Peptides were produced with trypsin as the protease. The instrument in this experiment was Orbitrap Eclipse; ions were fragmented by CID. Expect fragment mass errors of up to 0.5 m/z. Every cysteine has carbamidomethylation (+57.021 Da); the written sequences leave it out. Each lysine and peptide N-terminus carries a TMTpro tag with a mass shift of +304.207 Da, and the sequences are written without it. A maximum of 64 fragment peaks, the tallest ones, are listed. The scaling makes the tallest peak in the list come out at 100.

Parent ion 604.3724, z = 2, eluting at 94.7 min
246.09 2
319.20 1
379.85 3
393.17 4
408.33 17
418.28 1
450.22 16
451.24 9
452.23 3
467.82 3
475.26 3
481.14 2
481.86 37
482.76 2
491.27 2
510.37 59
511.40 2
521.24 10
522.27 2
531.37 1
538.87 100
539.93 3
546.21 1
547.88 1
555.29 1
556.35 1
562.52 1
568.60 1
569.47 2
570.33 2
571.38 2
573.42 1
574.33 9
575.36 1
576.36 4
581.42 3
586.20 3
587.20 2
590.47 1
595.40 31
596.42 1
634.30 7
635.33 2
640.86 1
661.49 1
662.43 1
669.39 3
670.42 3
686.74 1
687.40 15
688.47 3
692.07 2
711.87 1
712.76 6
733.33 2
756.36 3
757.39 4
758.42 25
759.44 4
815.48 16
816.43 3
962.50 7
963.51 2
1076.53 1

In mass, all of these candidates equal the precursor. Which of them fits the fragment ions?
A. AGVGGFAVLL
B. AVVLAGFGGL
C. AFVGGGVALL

AVVLAGFGGL, candidate B. b and y ions with a match: 3 for A, 13 for B and 3 for C.

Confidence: very high
Fragment ions: 393.17 [y4], 450.22 [y5], 521.24 [y6], 634.30 [y7], 475.26 [b2], 574.33 [b3], 687.40 [b4], 758.42 [b5], 815.48 [b6], 962.50 [b7], 669.39 [b4-18], 595.40 [precursor-18(2+)], 522.27 [y6 iso1], 575.36 [b3 iso1], 635.33 [y7 iso1], 688.47 [b4 iso1], 759.44 [b5 iso1], 816.43 [b6 iso1], 963.51 [b7 iso1]